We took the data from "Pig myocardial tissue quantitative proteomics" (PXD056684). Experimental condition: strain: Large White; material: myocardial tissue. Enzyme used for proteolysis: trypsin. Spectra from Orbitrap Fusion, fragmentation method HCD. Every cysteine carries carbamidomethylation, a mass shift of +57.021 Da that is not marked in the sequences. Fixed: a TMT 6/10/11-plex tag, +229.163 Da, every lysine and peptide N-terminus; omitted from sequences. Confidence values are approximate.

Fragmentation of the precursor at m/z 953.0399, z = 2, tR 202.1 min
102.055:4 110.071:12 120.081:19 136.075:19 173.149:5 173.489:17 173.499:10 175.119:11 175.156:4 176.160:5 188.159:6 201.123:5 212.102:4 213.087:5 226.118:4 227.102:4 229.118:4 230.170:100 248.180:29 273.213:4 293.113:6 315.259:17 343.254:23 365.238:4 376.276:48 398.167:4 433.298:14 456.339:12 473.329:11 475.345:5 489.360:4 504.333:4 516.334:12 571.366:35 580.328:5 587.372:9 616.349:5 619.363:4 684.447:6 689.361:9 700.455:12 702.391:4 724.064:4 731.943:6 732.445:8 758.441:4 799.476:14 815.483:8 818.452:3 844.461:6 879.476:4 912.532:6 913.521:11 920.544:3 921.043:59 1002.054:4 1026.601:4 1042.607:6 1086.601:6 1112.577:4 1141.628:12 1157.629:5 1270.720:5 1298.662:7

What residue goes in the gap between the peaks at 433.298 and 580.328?
Between the peaks lies a gap of 147.030, matching methionine (M) with oxidation, for which the residue mass is 147.035.

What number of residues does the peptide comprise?
A total of 13 residues.

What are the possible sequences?
* ILDIDNIDLAM[Oxidation]GK (confidence 99%)

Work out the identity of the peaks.
376.276 y1, 433.298 y2, 580.328 y3, 879.476 y6, 343.254 b1, 456.339 b2, 571.366 b3, 684.447 b4, 799.476 b5, 913.521 b6, 1026.601 b7, 1141.628 b8, 516.334 y3-CH4SO, 587.372 y4-CH4SO, 700.455 y5-CH4SO, 815.483 y6-CH4SO, 1042.607 y8-CH4SO, 1157.629 y9-CH4SO, 1270.720 y10-CH4SO, 315.259 a1, 921.043 precursor-CH4SO++, 230.170 tag ion

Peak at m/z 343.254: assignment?
Identity of m/z 343.254: b1 - the first residue (I), charge 1+.

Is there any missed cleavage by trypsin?
Zero.